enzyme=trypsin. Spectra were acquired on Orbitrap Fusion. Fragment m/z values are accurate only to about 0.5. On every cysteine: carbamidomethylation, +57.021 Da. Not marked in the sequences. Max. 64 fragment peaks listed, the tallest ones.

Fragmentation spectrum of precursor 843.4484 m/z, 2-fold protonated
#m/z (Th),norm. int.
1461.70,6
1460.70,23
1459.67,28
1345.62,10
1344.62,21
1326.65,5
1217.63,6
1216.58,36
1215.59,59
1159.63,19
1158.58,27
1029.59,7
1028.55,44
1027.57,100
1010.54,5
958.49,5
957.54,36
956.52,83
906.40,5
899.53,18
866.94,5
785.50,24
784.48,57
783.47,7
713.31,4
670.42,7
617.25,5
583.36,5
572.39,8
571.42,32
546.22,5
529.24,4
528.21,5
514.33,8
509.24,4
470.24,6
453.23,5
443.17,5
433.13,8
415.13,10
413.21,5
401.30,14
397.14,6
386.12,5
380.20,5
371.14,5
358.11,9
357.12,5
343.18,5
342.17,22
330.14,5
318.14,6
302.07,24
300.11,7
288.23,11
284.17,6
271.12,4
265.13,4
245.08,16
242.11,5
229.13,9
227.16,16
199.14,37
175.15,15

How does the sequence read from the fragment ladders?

The precursor, m/z 843.4484 with charge state 2+, has neutral mass 1684.882 Da.

y series, reading in from the C-terminus, initial value water plus a proton (19.018):
y1 175.15: +156.13 = R
y2 288.23: +113.08 = L/I
y3 401.30: +113.07 = L/I
y4 514.33: +113.03 = L/I
y5 571.42: +57.09 = G
y6 670.42: +99.00 = V
y7 784.48: +114.06 = N
y8 899.53: +115.05 = D
y9 956.52: +56.99 = G
y10 1027.57: +71.05 = A
y11 1158.58: +131.01 = M
y12 1215.59: +57.01 = G
y13 1344.62: +129.03 = E
y14 1459.67: +115.05 = D
Beyond the last y ion, up to the whole peptide (MH+): 226.22 = a gap consistent with E + P, or L/I + L/I

Reading from the N-terminal end, the b series starts at a proton (1.007):
b2 227.16: +226.15 = a gap consistent with E + P, or L/I + L/I
b3 342.17: +115.01 = D
b(n) 528.21: +186.04 = a gap consistent with W, or A + D, or E + G, or S + V

Result: <gap 226.15>DEGMAGDNVGLLLR, incomplete where a mass is shown. L stands for leucine or isoleucine, which have the same mass.

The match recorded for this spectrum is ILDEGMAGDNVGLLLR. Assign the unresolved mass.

Gap 226.15 -> IL (226.168)
Its calculated mass is 1684.882 Da, and the precursor gives 1684.882.

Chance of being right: 99%
Assigned peaks: y1 (175.15) | y2 (288.23) | y3 (401.30) | y4 (514.33) | y5 (571.42) | y6 (670.42) | y7 (784.48) | y8 (899.53) | y9 (956.52) | y10 (1027.57) | y11 (1158.58) | y12 (1215.59) | y13 (1344.62) | y14 (1459.67) | b2 (227.16) | b3 (342.17) | b5 (528.21) | y2-NH3 (271.12) | y10-NH3 (1010.54) | y13-H2O (1326.65) | b4-H2O (453.23) | b7-NH3 (713.31) | a2 (199.14) | a4 (443.17) | y5 isotope (572.39) | y7 isotope (785.50) | y9 isotope (957.54) | y10 isotope (1028.55) | y11 isotope (1159.63) | y12 isotope (1216.58) | y13 isotope (1345.62) | y14 isotope (1460.70)